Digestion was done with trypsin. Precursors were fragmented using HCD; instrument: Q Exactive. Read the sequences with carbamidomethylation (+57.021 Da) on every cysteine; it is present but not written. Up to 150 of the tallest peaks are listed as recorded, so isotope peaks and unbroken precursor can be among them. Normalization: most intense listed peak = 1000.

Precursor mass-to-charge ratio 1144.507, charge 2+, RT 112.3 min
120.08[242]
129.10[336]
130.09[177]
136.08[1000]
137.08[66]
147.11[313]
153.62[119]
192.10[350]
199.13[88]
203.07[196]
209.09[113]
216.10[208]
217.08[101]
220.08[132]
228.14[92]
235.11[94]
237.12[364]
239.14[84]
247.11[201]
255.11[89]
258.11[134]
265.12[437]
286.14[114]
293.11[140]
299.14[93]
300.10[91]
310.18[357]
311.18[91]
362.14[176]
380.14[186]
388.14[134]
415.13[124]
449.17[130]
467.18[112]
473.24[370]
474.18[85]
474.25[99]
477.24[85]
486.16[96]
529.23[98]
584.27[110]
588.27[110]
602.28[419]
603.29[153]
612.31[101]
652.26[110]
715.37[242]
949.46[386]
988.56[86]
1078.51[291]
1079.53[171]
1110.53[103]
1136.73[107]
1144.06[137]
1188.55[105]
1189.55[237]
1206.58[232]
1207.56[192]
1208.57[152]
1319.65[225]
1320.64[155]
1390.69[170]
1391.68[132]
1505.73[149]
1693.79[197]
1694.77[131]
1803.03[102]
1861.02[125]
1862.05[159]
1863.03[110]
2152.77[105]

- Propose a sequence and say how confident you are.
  {"YTDSQGMDALQESFIEYYK": "99%"}

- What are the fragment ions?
  120.08  imm(F)
129.10  y1-H2O
130.09  y1-NH3
136.08  imm(Y)
137.08  imm(Y) M+1
147.11  y1
203.07  int DS
216.10  int SQ
217.08  int TD
235.11  int SF
237.12  a2
247.11  b2-H2O
258.11  int QE
265.12  b2
293.11  int EY
310.18  y2
311.18  y2 M+1
362.14  b3-H2O
380.14  b3
449.17  b4-H2O
467.18  b4
473.24  y3
474.25  y3 M+1
584.27  y4-H2O
602.28  y4
603.29  y4 M+1
652.26  b6
715.37  y5
949.46  y7
1078.51  y8
1188.55  y9-H2O
1189.55  y9-NH3
1206.58  y9
1319.65  y10
1390.69  y11
1391.68  y11 M+1
1505.73  y12
1693.79  y14

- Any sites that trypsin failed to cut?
  No, none.

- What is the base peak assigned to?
  The ion imm(Y) gives the peak at m/z 136.08; it corresponds to the immonium ion of tyrosine.